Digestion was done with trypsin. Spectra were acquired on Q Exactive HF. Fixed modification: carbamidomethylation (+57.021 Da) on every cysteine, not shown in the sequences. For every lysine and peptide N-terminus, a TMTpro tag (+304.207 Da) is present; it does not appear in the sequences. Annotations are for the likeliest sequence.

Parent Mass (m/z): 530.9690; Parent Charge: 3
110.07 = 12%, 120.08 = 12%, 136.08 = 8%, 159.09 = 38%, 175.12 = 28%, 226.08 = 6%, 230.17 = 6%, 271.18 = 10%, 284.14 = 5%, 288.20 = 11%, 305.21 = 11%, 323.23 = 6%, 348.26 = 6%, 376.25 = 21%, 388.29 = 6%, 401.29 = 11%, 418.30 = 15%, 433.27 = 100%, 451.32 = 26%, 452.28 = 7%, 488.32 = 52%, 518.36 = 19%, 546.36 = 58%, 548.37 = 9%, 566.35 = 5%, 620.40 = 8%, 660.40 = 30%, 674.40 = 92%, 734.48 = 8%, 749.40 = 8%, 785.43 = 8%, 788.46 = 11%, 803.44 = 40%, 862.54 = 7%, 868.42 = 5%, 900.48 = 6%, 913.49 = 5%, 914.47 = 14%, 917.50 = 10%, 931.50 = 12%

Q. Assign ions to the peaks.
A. 175.12 [y1]; 288.20 [y2]; 401.29 [y3]; 488.32 [y4]; 674.40 [y5]; 803.44 [y6]; 931.50 [y7]; 376.25 [b1]; 433.27 [b2]; 546.36 [b3]; 660.40 [b4]; 788.46 [b5]; 917.50 [b6]; 271.18 [y2-NH3]; 785.43 [y6-H2O]; 913.49 [y7-H2O]; 914.47 [y7-NH3]; 900.48 [b6-NH3]; 348.26 [a1]; 518.36 [a3]; 159.09 [immonium W]; 305.21 [tag ion]

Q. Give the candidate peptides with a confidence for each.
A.
1) AGLNQEWSLIR: 99%

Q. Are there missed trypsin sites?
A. No missed sites.

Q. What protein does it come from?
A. Phosphorylase b kinase regulatory subunit (Phka2, A0A8I6A710), residues 814 to 824; the same sequence is also encoded elsewhere (other genes: 2).

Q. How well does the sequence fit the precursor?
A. Against the calculated m/z of 530.9690, the error is +0.1 ppm.